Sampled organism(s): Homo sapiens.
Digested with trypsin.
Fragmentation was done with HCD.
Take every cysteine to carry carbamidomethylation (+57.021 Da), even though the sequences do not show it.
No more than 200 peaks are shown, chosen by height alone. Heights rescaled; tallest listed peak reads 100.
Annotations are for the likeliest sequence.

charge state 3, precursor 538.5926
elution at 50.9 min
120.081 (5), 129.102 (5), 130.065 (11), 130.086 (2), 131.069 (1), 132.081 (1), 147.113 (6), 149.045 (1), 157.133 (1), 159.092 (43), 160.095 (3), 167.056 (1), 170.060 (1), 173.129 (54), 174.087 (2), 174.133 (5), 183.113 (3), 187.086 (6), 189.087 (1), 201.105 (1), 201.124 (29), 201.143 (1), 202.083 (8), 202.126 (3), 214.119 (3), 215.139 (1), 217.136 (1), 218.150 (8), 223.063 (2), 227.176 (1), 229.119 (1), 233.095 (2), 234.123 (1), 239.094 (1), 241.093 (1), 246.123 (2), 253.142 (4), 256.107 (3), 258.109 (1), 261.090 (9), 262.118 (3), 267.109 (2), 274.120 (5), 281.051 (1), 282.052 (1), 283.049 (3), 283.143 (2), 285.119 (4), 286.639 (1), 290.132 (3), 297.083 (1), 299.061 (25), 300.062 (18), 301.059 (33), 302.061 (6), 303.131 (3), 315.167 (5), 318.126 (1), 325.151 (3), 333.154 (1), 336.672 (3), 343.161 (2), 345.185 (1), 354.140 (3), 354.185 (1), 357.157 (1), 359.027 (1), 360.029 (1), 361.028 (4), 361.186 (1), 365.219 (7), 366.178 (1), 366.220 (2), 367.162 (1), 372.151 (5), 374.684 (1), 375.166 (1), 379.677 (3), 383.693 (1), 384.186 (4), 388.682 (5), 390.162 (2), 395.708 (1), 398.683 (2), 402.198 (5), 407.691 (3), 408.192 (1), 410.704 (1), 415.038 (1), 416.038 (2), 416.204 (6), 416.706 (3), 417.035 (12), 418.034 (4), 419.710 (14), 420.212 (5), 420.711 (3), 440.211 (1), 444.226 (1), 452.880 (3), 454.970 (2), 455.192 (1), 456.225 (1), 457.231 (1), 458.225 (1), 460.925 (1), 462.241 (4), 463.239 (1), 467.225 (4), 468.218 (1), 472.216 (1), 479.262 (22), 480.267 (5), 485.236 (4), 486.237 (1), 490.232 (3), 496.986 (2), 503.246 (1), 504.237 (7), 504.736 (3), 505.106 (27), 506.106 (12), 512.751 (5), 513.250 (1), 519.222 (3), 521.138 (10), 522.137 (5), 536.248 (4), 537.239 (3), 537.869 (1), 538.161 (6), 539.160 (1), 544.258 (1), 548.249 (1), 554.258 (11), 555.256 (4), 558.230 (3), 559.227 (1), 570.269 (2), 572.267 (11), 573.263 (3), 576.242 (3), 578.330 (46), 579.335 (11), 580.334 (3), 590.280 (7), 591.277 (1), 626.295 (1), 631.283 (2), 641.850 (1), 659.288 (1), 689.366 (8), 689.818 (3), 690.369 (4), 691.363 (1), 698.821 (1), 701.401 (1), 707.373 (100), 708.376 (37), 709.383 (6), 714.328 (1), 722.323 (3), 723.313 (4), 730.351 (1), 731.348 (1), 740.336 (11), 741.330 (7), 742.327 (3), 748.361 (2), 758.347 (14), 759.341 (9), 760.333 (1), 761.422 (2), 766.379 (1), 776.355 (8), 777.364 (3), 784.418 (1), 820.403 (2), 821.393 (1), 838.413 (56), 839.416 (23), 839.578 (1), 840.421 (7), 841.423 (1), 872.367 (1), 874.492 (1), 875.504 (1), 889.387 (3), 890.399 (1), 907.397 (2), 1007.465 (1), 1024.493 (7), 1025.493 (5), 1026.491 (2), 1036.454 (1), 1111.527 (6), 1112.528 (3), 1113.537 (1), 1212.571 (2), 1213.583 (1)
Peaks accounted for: 147.113 is y1+, 218.150 is y2+, 365.219 is y3+, 183.113 is y3++, 479.262 is y4+, 578.330 is y5+, 707.373 is y6+, 838.413 is y7+, 419.710 is y7++, 1024.493 is y8+, 512.751 is y8++, 1111.527 is y9+, 1212.571 is y10+, 201.124 is b2+, 315.167 is b3+, 402.198 is b4+, 503.246 is b5+, 590.280 is b6+, 776.355 is b7+, 907.397 is b8+, 129.102 is y1-H2O+, 130.086 is y1-NH3+, 689.366 is y6-H2O+, 345.185 is y6-H2O++, 820.403 is y7-H2O+, 821.393 is y7-NH3+, 410.704 is y7-H2O++, 1007.465 is y8-NH3+, 504.237 is y8-NH3++, 698.821 is y12-NH3++, 384.186 is b4-H2O+, 485.236 is b5-H2O+, 572.267 is b6-H2O+, 758.347 is b7-H2O+, 889.387 is b8-H2O+, 173.129 is a2+, 748.361 is a7+, 174.087 is int. NS-CO, 189.087 is int. ST, 202.083 is int. NS, 214.119 is int. VN, 229.119 is int. EV, 233.095 is int. ME-CO, 234.123 is int. NF-CO, 246.123 is int. SW-CO, 256.107 is int. SW-H2O, 261.090 is int. ME, 262.118 is int. NF, 274.120 is int. SW, 285.119 is int. NST-H2O, 290.132 is int. WM-CO, 303.131 is int. NST, 318.126 is int. WM, 325.151 is int. EVN-H2O, 333.154 is int. NFA, 343.161 is int. EVN, 357.157 is int. TSW-H2O, 361.186 is int. VNF, 375.166 is int. TSW, 390.162 is int. NSTS, 490.232 is int. EVNF, 120.081 is imm F, 159.092 is imm W, 160.095 is imm W M+1, 174.133 is a2+ M+1, 202.126 is b2+ M+1, 366.220 is y3+ M+1, 420.212 is y7++ M+1, 420.711 is y7++ M+2, 480.267 is y4+ M+1, 486.237 is b5-H2O+ M+1, 504.736 is y8-NH3++ M+1, 513.250 is y8++ M+1, 579.335 is y5+ M+1, 580.334 is y5+ M+2, 690.369 is y6-H2O+ M+1, 708.376 is y6+ M+1, 709.383 is y6+ M+2, 777.364 is b7+ M+1, 839.416 is y7+ M+1, 840.421 is y7+ M+2, 841.423 is y7+ M+3, 1025.493 is y8+ M+1, 1026.491 is y8+ M+2, 1112.528 is y9+ M+1, 1113.537 is y9+ M+2, 1213.583 is y10+ M+1
Top hit: TVNSTSWMEVNFAK
Confidence: high
Modifications: none; Explained intensity: 65%; Cleavages seen: 12 of 13; From protein: Interleukin-31 receptor subunit alpha (IL31RA, Q8NI17); Stretches of unproven order: T1-V2